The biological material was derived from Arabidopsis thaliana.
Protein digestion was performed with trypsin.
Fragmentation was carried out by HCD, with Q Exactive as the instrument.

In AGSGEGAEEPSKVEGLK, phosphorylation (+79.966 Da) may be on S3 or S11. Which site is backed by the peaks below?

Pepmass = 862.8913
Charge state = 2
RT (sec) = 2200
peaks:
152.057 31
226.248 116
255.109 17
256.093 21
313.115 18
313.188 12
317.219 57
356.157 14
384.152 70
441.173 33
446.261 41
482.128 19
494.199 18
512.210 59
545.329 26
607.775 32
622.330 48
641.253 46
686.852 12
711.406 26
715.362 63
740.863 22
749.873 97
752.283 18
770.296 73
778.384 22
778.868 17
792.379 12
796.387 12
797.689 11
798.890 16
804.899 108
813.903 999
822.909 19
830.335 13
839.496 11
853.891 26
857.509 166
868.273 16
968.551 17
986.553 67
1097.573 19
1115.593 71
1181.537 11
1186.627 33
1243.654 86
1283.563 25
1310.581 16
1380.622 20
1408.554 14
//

site: S3 | peptide: AGS[+79.9663]GEGAEEPSKVEGLK. Take y8 at 857.509, y10 at 1115.593 and y12 at 1243.654: this evidence fits S3 and not S11.

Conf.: very high, 99%
Interpreted peaks: y3 at 317.219; y4 at 446.261; y5 at 545.329; y8 at 857.509; y9 at 986.553; y10 at 1115.593; y11 at 1186.627; y12 at 1243.654; y12++ at 622.330; y13++ at 686.852; y14++ at 715.362; b5 at 482.128; b9 at 868.273; b14 at 1408.554; y8-H2O at 839.496; y15-H3PO4++ at 749.873; y16-H3PO4++ at 778.384; b4-H3PO4 at 255.109; b5-H3PO4 at 384.152; b6-H3PO4 at 441.173; b7-H3PO4 at 512.210; b8-H3PO4 at 641.253; b9-H3PO4 at 770.296; b13-H3PO4 at 1181.537; b14-H3PO4 at 1310.581; p-H3PO4++ at 813.903; p-H2O++ at 853.891; PSK internal at 313.188